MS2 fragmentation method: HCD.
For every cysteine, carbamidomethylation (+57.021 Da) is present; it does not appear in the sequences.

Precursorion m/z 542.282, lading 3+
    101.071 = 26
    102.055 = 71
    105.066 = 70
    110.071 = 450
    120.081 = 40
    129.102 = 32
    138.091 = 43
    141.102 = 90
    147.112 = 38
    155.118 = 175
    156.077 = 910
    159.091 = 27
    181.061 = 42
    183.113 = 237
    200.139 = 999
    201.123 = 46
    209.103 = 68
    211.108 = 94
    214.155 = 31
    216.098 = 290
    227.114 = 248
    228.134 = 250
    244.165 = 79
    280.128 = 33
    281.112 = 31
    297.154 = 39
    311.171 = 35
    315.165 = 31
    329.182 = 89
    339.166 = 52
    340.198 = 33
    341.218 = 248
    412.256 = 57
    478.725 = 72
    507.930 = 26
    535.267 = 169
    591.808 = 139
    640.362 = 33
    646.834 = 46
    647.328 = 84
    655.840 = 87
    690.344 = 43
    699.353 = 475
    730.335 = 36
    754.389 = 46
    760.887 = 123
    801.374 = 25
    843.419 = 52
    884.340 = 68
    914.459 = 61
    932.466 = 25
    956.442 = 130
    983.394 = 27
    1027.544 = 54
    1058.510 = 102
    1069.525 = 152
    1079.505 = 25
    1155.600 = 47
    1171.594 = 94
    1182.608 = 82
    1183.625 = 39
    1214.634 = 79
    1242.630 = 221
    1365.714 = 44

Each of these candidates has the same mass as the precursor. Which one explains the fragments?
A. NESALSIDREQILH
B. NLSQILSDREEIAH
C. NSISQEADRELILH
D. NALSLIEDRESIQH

Final answer: B, NLSQILSDREEIAH.

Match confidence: firm, 99%
Annotated peaks:
- a2, 200.139
- y1, 156.077
- y12²⁺, 699.353
- H immonium, 110.071
- internal SQ, 216.098
- b2, 228.134
- y2, 227.114
- internal LS-H2O, 183.113
- y9²⁺, 535.267
- y9, 1069.525
- y10²⁺, 591.808
- y8, 956.442
- b2-NH3, 211.108
- internal LSQ, 329.182
- y11²⁺, 655.840
- y11-NH3²⁺, 647.328
- y10, 1182.608
- y8²⁺, 478.725
- E immonium, 102.055
- y2-H2O, 209.103
- b9, 1027.544
- internal LS, 201.123
- y6, 754.389
- y11-H2O²⁺, 646.834
- y12-H2O²⁺, 690.344
- b3-H2O, 297.154
- internal LSQ-H2O, 311.171
- y3, 340.198
- b3, 315.165
- Q immonium, 101.071